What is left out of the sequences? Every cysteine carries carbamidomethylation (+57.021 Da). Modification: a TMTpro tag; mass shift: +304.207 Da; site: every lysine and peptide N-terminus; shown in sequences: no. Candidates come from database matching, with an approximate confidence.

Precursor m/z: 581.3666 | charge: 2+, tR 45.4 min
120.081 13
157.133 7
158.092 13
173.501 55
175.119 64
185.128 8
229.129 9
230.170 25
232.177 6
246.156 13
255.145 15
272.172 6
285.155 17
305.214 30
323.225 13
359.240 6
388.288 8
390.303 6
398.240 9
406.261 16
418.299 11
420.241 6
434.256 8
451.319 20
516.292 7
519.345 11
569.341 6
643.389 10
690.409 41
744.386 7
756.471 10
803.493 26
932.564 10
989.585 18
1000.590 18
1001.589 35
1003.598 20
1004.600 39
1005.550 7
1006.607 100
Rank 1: TIGNLIAR 0.99
Molecular formula: C45[13C]7H93N13[15N]2O14 | Monoisotopic mass: 1160.7202 Da | Error: -1.3 ppm | Cleavages seen: 6 of 7 | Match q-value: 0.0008 | From protein: Protein phosphatase 6, regulatory subunit 2 (Ppp6r2, A0A0G2JV49) | Species: Rattus norvegicus | Measured neutral mass: 1160.719 Da
Annotation: 158.092 y1-NH3+; 175.119 y1+; 229.129 y2-NH3+; 246.156 y2+; 285.155 internal IGN; 305.214 cleaved tag; 359.240 y3+; 398.240 internal IGNL; 406.261 b1+; 519.345 b2+; 569.341 y5-NH3+; 643.389 y6+; 690.409 b4+; 756.471 y7+; 803.493 b5+

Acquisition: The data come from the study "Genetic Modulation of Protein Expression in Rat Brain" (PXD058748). In terms of species, the sample is from Rattus norvegicus. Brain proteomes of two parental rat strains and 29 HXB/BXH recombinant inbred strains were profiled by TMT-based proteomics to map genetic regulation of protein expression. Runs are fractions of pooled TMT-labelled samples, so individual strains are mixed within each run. Sample conditions: material: whole brain. The peptides come from proteins digested with trypsin. Data were collected with HCD fragmentation on Orbitrap Fusion.